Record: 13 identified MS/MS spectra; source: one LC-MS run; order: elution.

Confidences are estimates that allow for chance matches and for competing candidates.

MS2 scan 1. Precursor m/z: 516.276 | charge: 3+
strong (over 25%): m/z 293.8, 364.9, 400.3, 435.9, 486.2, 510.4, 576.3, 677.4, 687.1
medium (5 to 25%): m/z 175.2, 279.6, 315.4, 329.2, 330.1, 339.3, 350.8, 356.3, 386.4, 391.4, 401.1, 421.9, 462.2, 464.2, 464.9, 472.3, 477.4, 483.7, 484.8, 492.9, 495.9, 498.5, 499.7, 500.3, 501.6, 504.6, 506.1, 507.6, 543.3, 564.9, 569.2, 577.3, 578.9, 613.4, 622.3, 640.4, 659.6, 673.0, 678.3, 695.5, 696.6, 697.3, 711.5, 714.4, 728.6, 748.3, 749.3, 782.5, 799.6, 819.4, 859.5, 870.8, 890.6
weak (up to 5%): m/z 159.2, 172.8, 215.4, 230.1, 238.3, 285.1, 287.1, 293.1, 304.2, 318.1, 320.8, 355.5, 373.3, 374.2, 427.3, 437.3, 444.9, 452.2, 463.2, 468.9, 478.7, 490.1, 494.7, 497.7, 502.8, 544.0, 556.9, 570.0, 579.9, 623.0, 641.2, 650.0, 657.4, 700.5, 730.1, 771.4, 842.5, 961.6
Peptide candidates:
* (tmt)-RAEAAAATGGASER (99%)
Share of listed intensity explained: 68%
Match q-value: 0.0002
Residues the ladder does not order: A2-E3
Assigned peaks: 175.2 y1; 304.2 y2; 462.2 y4; 576.3 y6; 677.4 y7; 339.3 y7++; 748.3 y8; 819.4 y9; 890.6 y10; 961.6 y11; 386.4 b1; 293.8 b3++; 657.4 b4; 329.2 b4++; 728.6 b5; 364.9 b5++; 799.6 b6; 400.3 b6++; 870.8 b7; 435.9 b7++; 486.2 b8++; 543.3 b10++; 578.9 b11++; 622.3 b12++; 687.1 b13++; 373.3 y3-H2O; 711.5 b5-NH3; 782.5 b6-NH3; 477.4 b8-H2O++; 506.1 b9-H2O++; 613.4 b12-H2O++; 510.4 precursor-H2O+++; 577.3 y6 iso1; 678.3 y7 iso1; 749.3 y8 iso1

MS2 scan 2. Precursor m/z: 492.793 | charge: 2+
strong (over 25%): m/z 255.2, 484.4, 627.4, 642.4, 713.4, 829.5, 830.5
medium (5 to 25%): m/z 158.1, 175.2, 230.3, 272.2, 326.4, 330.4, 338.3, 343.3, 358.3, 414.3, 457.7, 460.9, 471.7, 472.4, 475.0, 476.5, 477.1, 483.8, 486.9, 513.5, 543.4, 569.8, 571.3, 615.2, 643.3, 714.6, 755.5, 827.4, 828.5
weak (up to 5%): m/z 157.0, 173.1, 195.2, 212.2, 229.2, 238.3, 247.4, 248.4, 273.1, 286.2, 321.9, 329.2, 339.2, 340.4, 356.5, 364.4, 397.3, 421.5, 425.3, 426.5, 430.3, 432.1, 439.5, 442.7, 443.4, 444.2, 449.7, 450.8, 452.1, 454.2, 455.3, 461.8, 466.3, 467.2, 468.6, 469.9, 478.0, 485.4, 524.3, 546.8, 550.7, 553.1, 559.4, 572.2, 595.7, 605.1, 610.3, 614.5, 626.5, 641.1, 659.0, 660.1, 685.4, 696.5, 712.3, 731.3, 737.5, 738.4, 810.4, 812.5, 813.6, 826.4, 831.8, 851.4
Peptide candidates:
* (tmt)-QNVAAPR (99%)
Share of listed intensity explained: 47%
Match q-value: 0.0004
Residues the ladder does not order: none
Assigned peaks: 175.2 y1; 272.2 y2; 343.3 y3; 414.3 y4; 513.5 y5; 627.4 y6; 358.3 b1; 472.4 b2; 571.3 b3; 642.4 b4; 713.4 b5; 810.4 b6; 158.1 y1-NH3; 255.2 y2-NH3; 397.3 y4-NH3; 330.4 a1; 543.4 a3; 483.8 precursor-H2O++; 572.2 b3 iso1; 643.3 b4 iso1; 714.6 b5 iso1

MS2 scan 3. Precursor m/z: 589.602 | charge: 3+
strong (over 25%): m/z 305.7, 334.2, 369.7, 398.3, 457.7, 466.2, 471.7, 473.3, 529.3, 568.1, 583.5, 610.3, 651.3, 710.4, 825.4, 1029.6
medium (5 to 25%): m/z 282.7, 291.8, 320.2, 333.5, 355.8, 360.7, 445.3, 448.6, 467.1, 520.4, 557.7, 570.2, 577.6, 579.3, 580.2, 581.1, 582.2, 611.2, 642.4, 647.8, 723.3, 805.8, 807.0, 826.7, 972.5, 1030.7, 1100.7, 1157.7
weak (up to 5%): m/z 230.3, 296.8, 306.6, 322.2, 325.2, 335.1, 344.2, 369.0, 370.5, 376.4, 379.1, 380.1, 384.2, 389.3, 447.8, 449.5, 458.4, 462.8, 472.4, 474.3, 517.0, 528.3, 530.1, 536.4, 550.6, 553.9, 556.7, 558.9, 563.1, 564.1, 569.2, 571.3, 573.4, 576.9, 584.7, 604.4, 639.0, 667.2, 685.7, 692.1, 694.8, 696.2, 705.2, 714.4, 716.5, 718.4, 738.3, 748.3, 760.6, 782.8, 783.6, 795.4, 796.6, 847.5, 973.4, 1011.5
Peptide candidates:
* (tmt)-GGEHGAGFDEDSGFR (99%)
Share of listed intensity explained: 76%
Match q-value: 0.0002
Residues the ladder does not order: G1-G2, F14-R15
Assigned peaks: 322.2 y2; 379.1 y3; 466.2 y4; 581.1 y5; 710.4 y6; 355.8 y6++; 825.4 y7; 972.5 y8; 1029.6 y9; 1100.7 y10; 1157.7 y11; 579.3 y11++; 647.8 y12++; 344.2 b2; 473.3 b3; 610.3 b4; 305.7 b4++; 667.2 b5; 334.2 b5++; 738.3 b6; 369.7 b6++; 795.4 b7; 398.3 b7++; 471.7 b8++; 529.3 b9++; 651.3 b11++; 642.4 b11-H2O++; 445.3 a3; 583.5 precursor-H2O+++; 467.1 y4 iso1; 474.3 b3 iso1; 582.2 y5 iso1; 611.2 b4 iso1; 973.4 y8 iso1; 1030.7 y9 iso1

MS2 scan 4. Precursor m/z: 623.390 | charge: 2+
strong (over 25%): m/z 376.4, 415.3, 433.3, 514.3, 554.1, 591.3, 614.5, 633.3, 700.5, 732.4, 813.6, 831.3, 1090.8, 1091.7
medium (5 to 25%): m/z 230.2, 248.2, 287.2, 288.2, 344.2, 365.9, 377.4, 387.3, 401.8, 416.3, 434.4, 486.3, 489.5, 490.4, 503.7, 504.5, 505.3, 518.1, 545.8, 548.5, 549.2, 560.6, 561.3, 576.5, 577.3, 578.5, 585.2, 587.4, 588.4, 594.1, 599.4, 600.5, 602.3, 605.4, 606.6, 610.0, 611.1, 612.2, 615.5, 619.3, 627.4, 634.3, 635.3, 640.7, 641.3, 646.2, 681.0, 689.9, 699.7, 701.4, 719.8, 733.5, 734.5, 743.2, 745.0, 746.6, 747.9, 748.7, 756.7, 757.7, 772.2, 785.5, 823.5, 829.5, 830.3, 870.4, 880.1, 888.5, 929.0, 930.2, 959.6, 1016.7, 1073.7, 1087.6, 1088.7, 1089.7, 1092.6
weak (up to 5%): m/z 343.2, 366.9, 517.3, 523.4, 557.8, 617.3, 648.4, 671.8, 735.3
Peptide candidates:
* (tmt)-GQVLWGK(tmt) (99%)
Share of listed intensity explained: 36%
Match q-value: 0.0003
Residues the ladder does not order: none
Assigned peaks: 376.4 y1; 433.3 y2; 619.3 y3; 732.4 y4; 831.3 y5; 959.6 y6; 287.2 b1; 415.3 b2; 514.3 b3; 627.4 b4; 813.6 b5; 870.4 b6; 602.3 y3-NH3; 387.3 a2; 486.3 a3; 614.5 precursor-H2O++; 377.4 y1 iso1; 434.4 y2 iso1; 733.5 y4 iso1

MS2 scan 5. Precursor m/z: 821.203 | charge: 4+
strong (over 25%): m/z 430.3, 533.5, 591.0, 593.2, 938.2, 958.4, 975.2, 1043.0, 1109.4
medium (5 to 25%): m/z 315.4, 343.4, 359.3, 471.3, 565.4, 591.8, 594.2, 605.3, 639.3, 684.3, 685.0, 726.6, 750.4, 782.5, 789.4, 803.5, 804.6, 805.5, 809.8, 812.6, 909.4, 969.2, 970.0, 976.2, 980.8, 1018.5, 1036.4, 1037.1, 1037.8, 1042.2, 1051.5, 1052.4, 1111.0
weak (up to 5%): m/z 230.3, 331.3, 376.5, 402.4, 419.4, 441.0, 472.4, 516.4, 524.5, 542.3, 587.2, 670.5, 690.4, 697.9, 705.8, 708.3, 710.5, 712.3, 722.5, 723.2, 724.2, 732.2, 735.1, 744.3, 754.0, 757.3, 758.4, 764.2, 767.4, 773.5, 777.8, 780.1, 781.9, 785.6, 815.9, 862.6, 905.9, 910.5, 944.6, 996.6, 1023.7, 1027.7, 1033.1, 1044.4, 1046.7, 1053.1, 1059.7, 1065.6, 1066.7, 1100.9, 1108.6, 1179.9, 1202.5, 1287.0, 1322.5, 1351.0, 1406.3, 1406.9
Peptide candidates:
* (tmt)-IQPAAGSAASQRPPYYVDDANFK(tmt)K(tmt) (99%)
Share of listed intensity explained: 46%
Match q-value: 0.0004
Residues the ladder does not order: P3-A5, S7-A9, S10-Q11, P13-Y16, V17-D18, A20-K24
Assigned peaks: 533.5 y5++; 591.0 y6++; 958.4 y12++; 1036.4 y13++; 1406.3 y22++; 938.2 y22+++; 980.8 y23+++; 343.4 b1; 471.3 b2; 710.5 b5; 767.4 b6; 996.6 b9; 684.3 b12++; 944.6 b16++; 1051.5 b18++; 1109.4 b19++; 359.3 y1-NH3; 750.4 b6-NH3; 639.3 b4 or y12+++; 1043.0 b18-H2O++ or b18-NH3++; 472.4 b2 iso1

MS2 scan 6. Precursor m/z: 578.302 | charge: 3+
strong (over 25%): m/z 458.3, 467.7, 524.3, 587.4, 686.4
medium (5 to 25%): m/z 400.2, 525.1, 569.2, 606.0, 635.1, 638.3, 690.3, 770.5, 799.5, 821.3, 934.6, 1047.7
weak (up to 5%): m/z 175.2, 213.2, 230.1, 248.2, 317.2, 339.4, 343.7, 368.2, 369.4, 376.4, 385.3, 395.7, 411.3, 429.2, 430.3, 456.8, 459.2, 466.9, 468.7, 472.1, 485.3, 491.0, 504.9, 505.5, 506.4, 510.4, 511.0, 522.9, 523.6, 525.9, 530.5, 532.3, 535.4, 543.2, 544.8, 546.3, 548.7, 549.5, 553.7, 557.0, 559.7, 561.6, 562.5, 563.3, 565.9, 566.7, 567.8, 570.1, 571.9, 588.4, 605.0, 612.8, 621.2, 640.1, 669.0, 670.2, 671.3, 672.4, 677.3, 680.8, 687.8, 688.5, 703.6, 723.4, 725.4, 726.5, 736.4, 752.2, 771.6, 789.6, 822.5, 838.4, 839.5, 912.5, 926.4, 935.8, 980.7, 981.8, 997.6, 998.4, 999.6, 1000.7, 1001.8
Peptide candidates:
* (tmt)-GEGC(cam)GMLLVEPVSR (99%)
Share of listed intensity explained: 63%
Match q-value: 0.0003
Residues the ladder does not order: G1-G5, P11-S13
Assigned peaks: 175.2 y1; 458.3 y4; 587.4 y5; 686.4 y6; 343.7 y6++; 799.5 y7; 400.2 y7++; 912.5 y8; 456.8 y8++; 690.3 b5; 821.3 b6; 934.6 b7; 467.7 b7++; 1047.7 b8; 524.3 b8++; 638.3 b10++; 459.2 y4 iso1; 588.4 y5 iso1; 822.5 b6 iso1; 935.8 b7 iso1

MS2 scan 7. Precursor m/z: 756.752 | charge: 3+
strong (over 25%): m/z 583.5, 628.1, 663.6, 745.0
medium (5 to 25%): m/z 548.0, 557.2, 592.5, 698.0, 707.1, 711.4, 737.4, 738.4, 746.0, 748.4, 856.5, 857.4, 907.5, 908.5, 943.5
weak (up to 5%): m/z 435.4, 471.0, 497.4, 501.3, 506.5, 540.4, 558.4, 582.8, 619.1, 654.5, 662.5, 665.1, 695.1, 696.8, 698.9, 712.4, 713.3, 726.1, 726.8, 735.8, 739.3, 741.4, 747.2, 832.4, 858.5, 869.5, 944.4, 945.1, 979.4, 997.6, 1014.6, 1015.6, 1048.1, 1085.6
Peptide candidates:
* (tmt)-AEAPSALAATAAASTPTPTLAR (90%)
Share of listed intensity explained: 52%
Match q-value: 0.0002
Residues the ladder does not order: A1-A11, T15-R22
Assigned peaks: 943.5 y9; 1014.6 y10; 1085.6 y11; 592.5 b11++; 628.1 b12++; 663.6 b13++; 707.1 b14++; 737.4 y7-H2O; 583.5 b11-H2O++; 698.0 b14-H2O++; 856.5 y8 or b17++; 944.4 y9 iso1

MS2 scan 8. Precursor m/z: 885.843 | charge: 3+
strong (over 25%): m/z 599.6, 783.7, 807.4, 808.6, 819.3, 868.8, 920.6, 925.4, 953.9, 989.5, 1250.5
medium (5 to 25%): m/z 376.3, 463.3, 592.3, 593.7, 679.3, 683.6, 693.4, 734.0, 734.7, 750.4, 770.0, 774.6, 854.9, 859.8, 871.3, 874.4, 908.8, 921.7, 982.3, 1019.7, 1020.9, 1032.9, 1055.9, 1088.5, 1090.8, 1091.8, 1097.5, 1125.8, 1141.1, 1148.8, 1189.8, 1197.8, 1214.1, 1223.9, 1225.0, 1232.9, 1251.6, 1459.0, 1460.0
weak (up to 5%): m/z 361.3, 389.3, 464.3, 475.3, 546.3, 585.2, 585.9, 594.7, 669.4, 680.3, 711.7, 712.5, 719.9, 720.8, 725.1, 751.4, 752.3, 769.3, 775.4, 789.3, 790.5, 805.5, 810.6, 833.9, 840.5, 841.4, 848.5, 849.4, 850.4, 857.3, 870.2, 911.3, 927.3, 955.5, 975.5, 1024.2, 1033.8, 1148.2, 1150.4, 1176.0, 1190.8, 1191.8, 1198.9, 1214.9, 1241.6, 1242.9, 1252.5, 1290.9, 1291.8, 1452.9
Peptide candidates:
* (tmt)-MNAFFK(tmt)PATVAVIGASESK(tmt) (99%)
Share of listed intensity explained: 70%
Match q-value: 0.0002
Residues the ladder does not order: P7-A8
Assigned peaks: 376.3 y1; 463.3 y2; 592.3 y3; 679.3 y4; 750.4 y5; 807.4 y6; 920.6 y7; 1019.7 y8; 1090.8 y9; 1189.8 y10; 1459.0 y13; 908.8 y14++; 1148.2 y18++; 361.3 b1; 475.3 b2; 546.3 b3; 693.4 b4; 840.5 b5; 1197.8 b6; 599.6 b6++; 683.6 b8++; 734.0 b9++; 783.7 b10++; 819.3 b11++; 868.8 b12++; 925.4 b13++; 953.9 b14++; 989.5 b15++; 1032.9 b16++; 1097.5 b17++; 1141.1 b18++; 790.5 y6-NH3; 464.3 y2 iso1; 680.3 y4 iso1; 751.4 y5 iso1; 808.6 y6 iso1; 921.7 y7 iso1; 1091.8 y9 iso1; 1190.8 y10 iso1; 1198.9 b6 iso1; 1460.0 y13 iso1

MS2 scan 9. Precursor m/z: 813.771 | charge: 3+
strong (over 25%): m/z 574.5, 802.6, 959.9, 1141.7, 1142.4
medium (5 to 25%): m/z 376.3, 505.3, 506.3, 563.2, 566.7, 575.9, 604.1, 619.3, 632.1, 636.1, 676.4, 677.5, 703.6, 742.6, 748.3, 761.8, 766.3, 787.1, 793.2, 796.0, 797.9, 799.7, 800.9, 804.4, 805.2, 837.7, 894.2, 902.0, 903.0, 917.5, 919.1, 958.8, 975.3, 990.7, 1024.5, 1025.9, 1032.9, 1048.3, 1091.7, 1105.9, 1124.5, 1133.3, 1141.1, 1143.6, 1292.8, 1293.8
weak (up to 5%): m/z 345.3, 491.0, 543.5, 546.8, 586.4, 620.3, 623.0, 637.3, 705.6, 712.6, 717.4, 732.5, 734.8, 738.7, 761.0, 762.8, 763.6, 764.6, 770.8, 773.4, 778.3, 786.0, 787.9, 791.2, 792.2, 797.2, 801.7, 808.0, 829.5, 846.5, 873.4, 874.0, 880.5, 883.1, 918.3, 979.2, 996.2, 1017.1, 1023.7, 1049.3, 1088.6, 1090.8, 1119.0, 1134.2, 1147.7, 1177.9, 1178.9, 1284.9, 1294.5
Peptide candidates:
* (tmt)-DFALQLMEDGK(tmt)EITSQR (99%)
Share of listed intensity explained: 24%
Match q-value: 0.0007
Residues the ladder does not order: D1-A3, L4-Q5, M7-E8, G10-E12, T14-Q16
Assigned peaks: 604.1 y5; 1147.7 y8; 574.5 y8++; 632.1 y9++; 761.8 y11++; 563.2 b3; 804.4 b5; 917.5 b6; 975.3 b13++; 1133.3 b16++

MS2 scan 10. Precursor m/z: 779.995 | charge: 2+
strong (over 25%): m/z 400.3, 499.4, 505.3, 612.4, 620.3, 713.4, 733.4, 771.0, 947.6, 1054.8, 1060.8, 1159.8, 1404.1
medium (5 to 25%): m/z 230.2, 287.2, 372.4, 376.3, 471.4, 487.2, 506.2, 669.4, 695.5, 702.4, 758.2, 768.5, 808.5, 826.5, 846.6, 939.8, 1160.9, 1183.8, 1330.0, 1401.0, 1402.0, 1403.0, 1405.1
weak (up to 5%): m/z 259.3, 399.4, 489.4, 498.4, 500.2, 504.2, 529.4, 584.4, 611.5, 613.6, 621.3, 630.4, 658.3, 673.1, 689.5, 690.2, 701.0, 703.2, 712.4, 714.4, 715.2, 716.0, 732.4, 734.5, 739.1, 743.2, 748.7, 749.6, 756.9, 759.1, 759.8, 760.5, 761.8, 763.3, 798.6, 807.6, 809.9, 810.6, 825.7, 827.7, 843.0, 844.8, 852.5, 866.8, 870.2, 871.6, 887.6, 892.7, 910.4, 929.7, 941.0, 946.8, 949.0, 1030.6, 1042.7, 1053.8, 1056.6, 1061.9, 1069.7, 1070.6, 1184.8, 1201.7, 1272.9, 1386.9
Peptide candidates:
* (tmt)-GIVITILDEK(tmt) (99%)
Share of listed intensity explained: 77%
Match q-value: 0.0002
Residues the ladder does not order: none
Assigned peaks: 376.3 y1; 505.3 y2; 620.3 y3; 733.4 y4; 846.6 y5; 947.6 y6; 1060.8 y7; 1159.8 y8; 1272.9 y9; 287.2 b1; 400.3 b2; 499.4 b3; 612.4 b4; 713.4 b5; 826.5 b6; 939.8 b7; 1054.8 b8; 1183.8 b9; 487.2 y2-H2O; 929.7 y6-H2O; 695.5 b5-H2O; 808.5 b6-H2O; 259.3 a1; 372.4 a2; 471.4 a3; 584.4 a4; 798.6 a6; 771.0 precursor-H2O++; 500.2 b3 iso1; 506.2 y2 iso1; 621.3 y3 iso1; 714.4 b5 iso1; 734.5 y4 iso1; 827.7 b6 iso1; 1061.9 y7 iso1; 1160.9 y8 iso1; 1184.8 b9 iso1

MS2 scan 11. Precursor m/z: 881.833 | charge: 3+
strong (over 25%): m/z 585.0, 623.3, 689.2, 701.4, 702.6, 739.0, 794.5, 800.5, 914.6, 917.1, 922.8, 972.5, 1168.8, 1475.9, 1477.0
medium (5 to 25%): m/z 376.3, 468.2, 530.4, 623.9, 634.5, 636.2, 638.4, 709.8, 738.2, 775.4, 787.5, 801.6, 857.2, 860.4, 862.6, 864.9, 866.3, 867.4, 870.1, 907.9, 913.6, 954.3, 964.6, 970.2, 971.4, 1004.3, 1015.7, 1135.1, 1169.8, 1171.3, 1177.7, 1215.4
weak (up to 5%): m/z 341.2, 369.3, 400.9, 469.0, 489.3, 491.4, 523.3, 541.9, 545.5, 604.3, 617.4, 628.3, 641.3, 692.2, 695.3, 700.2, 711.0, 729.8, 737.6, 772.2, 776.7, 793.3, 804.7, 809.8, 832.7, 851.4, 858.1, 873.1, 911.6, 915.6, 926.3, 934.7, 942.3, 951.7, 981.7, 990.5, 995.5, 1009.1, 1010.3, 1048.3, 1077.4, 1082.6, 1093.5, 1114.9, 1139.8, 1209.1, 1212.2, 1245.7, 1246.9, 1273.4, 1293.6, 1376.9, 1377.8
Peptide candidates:
* (tmt)-AGLESNLPAYMVPSAIVPIDK(tmt) (99%)
Share of listed intensity explained: 58%
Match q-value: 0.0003
Residues the ladder does not order: A1-L7, P8-A9, P13-A15, P18-I19
Assigned peaks: 376.3 y1; 491.4 y2; 701.4 y4; 800.5 y5; 913.6 y6; 1168.8 y9; 585.0 y9++; 634.5 y10++; 914.6 b7; 1082.6 b9; 1245.7 b10; 623.3 b10++; 1376.9 b11; 689.2 b11++; 1475.9 b12; 738.2 b12++; 866.3 b15++; 922.8 b16++; 972.5 b17++; 970.2 y16-H2O++; 857.2 b15-H2O++ or y14-NH3++; 702.6 y4 iso1; 915.6 b7 iso1; 1169.8 y9 iso1; 1377.8 b11 iso1; 1477.0 b12 iso1

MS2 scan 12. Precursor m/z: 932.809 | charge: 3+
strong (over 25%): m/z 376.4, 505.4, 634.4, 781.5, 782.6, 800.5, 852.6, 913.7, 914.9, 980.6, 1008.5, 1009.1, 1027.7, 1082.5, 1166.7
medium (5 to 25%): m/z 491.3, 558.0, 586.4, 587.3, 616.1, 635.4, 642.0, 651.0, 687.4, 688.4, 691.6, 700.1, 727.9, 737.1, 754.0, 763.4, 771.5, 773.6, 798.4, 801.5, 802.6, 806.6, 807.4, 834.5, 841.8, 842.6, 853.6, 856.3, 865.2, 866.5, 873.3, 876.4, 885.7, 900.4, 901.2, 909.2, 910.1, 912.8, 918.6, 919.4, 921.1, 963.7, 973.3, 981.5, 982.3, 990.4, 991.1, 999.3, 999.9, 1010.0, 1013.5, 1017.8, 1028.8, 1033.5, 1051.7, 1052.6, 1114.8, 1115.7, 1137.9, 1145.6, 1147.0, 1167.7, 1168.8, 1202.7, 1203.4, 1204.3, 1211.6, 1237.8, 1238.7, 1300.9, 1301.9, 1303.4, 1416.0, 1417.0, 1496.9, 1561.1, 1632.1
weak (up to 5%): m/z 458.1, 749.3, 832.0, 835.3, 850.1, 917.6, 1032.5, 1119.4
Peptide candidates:
* (tmt)-DLQTLLNSWDGSADAQAFEEK(tmt) (99%)
Share of listed intensity explained: 62%
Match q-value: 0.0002
Residues the ladder does not order: D1-Q3
Assigned peaks: 376.4 y1; 505.4 y2; 634.4 y3; 781.5 y4; 852.6 y5; 980.6 y6; 1051.7 y7; 1166.7 y8; 1237.8 y9; 691.6 y11++; 1496.9 y12; 999.3 y16++; 586.4 b3; 687.4 b4; 800.5 b5; 913.7 b6; 1027.7 b7; 1114.8 b8; 1300.9 b9; 651.0 b9++; 737.1 b11++; 909.2 b15++; 973.3 b16++; 1008.5 b17++; 1147.0 b19++; 763.4 y4-H2O; 834.5 y5-H2O; 1033.5 y7-H2O; 876.4 y14-H2O++; 727.9 b11-H2O++; 771.5 b12-H2O++; 885.7 y14++ or a6; 635.4 y3 iso1; 688.4 b4 iso1; 782.6 y4 iso1; 801.5 b5 iso1; 853.6 y5 iso1; 981.5 y6 iso1; 1028.8 b7 iso1; 1052.6 y7 iso1; 1115.7 b8 iso1; 1167.7 y8 iso1; 1238.7 y9 iso1; 1301.9 b9 iso1

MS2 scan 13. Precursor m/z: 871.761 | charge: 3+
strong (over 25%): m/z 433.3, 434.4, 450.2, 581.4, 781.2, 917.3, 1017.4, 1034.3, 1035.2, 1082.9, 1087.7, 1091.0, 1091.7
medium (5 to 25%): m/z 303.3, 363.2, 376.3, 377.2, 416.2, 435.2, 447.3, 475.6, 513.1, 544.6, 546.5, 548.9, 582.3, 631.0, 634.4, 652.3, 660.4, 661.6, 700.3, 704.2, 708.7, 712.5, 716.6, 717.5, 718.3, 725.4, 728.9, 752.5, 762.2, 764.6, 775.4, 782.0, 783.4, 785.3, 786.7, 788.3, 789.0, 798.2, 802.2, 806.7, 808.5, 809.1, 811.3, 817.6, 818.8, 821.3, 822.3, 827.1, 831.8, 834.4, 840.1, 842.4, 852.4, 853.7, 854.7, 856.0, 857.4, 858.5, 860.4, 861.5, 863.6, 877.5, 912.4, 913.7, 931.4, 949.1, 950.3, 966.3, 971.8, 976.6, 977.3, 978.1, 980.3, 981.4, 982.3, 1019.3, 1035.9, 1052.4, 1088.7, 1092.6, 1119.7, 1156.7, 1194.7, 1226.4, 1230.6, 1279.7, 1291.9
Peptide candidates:
* (tmt)-WTITEAGVSC(cam)DLAQAEAMFQR (99%)
Share of listed intensity explained: 32%
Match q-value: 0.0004
Residues the ladder does not order: T2-E5, G7-V8, S9-C10, L12-A13, Q20-R21
Assigned peaks: 303.3 y2; 450.2 y3; 581.4 y4; 652.3 y5; 781.2 y6; 852.4 y7; 980.3 y8; 1279.7 y11; 877.5 y16++; 416.2 b1; 860.4 b5; 931.4 b6; 1087.7 b8; 725.4 b11++; 817.6 b13++; 917.3 b15++; 981.4 b16++; 1017.4 b17++; 1082.9 b18++; 634.4 y5-H2O; 834.4 y7-H2O; 808.5 b13-H2O++; 582.3 y4 iso1; 1088.7 b8 iso1

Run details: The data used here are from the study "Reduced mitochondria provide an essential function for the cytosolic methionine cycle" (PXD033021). Species of origin: Paratrimastix pyriformis. Peptides were generated by digestion with trypsin. The measurements used Orbitrap Fusion as the mass spectrometer and CID for fragmentation. Fragment m/z values are accurate only to about 0.5.